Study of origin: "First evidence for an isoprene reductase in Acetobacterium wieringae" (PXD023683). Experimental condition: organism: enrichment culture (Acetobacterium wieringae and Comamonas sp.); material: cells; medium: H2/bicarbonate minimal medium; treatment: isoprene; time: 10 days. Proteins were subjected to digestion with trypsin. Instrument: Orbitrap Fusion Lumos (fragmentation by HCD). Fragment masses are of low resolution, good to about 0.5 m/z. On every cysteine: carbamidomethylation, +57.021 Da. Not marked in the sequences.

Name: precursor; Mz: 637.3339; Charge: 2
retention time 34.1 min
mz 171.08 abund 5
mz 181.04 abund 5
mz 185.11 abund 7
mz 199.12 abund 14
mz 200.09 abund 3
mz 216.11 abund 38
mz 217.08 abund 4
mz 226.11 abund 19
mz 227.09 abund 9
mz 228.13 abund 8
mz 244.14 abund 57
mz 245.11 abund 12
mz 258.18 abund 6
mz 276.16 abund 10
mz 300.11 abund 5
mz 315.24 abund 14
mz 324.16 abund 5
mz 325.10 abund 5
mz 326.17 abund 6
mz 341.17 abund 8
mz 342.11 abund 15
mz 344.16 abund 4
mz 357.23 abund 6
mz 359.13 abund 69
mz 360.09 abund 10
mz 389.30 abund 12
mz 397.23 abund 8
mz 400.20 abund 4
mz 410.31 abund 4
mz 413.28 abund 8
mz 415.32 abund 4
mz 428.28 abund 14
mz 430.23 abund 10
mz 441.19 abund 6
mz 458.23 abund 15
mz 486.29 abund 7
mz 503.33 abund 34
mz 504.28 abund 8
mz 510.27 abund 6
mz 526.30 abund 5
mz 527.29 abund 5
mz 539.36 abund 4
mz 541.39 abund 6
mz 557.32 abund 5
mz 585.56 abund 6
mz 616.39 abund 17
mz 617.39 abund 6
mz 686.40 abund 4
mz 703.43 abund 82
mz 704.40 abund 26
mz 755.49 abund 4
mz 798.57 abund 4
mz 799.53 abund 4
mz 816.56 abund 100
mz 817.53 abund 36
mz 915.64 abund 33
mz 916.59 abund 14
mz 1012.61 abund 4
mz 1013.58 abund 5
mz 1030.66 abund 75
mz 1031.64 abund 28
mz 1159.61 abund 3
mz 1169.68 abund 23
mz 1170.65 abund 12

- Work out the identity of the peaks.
  y2 +EK: 276.16
y3 +L: 389.30
y4 +N: 503.33
y5 +I: 616.39
y6 +S: 703.43
y7 +L: 816.56
y8 +V: 915.64
y9 +D: 1030.66
y10 +E: 1159.61
b2 +NE: 244.14
b3 +D: 359.13
b4 +V: 458.23
y2-H2O: 258.18
y4-NH3: 486.29
y6-NH3: 686.40
y7-H2O: 798.57
y9-H2O: 1012.61
y9-NH3: 1013.58
b2-H2O: 226.11
b3-H2O: 341.17
b3-NH3: 342.11
b4-NH3: 441.19
a2: 216.11
a4: 430.23
b3 isotope: 360.09
y4 isotope: 504.28
y5 isotope: 617.39
y6 isotope: 704.40
y7 isotope: 817.53
y8 isotope: 916.59
y9 isotope: 1031.64

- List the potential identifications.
  NEDVLSINLEK
Confidence in the match: 0.99

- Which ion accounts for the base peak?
  The ion y7 accounts for m/z 816.56: the last 7 residues (LSINLEK), charge 1+.

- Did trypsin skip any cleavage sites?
  No site was missed.